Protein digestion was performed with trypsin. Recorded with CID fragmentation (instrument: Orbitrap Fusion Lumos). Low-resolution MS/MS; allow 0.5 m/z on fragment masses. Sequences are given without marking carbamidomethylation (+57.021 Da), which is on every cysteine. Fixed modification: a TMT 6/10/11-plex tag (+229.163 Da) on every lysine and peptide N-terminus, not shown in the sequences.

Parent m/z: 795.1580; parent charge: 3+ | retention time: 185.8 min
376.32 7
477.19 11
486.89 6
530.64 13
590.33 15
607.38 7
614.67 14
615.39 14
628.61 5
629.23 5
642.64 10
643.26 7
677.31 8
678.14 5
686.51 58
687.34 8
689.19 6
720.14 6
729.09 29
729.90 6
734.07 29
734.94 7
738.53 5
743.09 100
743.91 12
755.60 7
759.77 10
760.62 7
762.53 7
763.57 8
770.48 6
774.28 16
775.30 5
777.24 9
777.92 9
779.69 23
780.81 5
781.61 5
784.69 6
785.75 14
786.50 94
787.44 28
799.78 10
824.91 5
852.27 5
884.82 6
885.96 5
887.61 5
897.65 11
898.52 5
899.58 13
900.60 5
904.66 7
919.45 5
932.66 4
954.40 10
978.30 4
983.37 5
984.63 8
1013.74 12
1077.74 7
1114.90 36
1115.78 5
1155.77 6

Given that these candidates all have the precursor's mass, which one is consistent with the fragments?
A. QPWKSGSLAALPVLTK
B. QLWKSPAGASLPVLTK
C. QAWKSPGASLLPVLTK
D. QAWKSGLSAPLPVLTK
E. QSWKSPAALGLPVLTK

QAWKSPGASLLPVLTK (C). Totals of matched b and y ions: 12 for A, 12 for B, 20 for C, 16 for D and 11 for E.

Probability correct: 0.99
Assigned peaks: y1+ 376.32, y2+ 477.19, b5++ 530.64, y3+ 590.33, y10++ 614.67, b3+ 615.39, b9-H2O++ 677.31, b9++ 686.51, b10-H2O++ 734.07, b10++ 743.09, y5+ 786.50, y5+ isotope 787.44, b11++ 799.78, b13++ 897.65, y6+ 899.58, y6+ isotope 900.60, b14++ 954.40, y14++ 978.30, y15++ 1013.74